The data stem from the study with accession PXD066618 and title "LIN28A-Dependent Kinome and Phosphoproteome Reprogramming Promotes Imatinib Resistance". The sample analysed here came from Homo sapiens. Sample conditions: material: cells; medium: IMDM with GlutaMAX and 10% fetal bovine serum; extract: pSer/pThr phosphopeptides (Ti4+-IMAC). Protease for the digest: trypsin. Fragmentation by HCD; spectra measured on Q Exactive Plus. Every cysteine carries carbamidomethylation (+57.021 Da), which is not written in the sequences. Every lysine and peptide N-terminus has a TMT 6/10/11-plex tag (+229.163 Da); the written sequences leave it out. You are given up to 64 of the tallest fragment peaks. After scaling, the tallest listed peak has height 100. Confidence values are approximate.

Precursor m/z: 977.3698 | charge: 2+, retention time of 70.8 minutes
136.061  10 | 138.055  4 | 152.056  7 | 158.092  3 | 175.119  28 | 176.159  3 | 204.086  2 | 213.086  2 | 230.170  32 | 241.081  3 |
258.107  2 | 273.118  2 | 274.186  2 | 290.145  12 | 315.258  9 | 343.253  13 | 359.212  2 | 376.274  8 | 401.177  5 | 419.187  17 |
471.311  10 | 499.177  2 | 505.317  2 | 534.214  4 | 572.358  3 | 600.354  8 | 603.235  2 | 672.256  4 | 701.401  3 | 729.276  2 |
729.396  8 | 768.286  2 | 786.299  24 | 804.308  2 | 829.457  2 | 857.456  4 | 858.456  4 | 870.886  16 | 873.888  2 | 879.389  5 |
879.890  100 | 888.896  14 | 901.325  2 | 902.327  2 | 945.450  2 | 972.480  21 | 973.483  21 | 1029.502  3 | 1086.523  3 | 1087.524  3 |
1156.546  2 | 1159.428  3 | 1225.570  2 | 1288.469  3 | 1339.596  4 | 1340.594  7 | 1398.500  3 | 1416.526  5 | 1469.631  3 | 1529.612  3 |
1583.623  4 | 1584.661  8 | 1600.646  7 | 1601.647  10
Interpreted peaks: 230.170 [intact tag]; 175.119 [y1]; 973.483 [b6 13C]; 972.480 [b6]; 419.187 [y3]; 343.253 [b1]; 290.145 [y2]; 471.311 [b2]; 315.258 [a1]; 600.354 [b3]; 729.396 [b4]; 401.177 [y3-H2O]; 858.456 [b5 13C]; 857.456 [b5]; 534.214 [y4]; 1087.524 [b8 13C]; 572.358 [a3]; 701.401 [a4]; 1029.502 [b7]; 158.092 [y1-NH3]; 1086.523 [b8]; 273.118 [y2-NH3]; 603.235 [y5-H3PO4]; 829.457 [a5]
Candidates:
1) LQEEQDGGS[+79.9663]S[+79.9663]DEDR: 99%
PTMs: phosphorylation on S9 and phosphorylation on S10; Chemical formula: C67[13C]4H115N20[15N]O39P2; Precursor mass error: +0.5 ppm; Protein: Probable ATP-dependent RNA helicase DHX34 (DHX34, Q14147); Position in protein: 741-754; Species: Homo sapiens; Measured neutral mass: 1952.725 Da